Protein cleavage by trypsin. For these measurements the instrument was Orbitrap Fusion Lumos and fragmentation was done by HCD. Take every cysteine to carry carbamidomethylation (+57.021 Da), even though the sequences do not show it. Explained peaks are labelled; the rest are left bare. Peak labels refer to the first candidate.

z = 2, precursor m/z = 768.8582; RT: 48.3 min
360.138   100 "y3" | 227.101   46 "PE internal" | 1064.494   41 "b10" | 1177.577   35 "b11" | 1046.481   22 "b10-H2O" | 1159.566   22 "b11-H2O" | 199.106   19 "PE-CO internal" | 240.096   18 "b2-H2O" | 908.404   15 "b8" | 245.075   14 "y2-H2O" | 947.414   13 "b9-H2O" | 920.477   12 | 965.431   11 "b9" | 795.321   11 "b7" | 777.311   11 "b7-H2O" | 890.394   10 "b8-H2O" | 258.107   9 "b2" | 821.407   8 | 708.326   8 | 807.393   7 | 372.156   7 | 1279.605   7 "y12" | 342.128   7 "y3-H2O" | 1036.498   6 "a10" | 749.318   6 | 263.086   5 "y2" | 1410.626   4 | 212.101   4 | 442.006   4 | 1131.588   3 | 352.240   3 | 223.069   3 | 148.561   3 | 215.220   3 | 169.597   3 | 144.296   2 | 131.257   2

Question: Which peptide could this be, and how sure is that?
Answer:
- EQVGDEHIGVIPED: 99%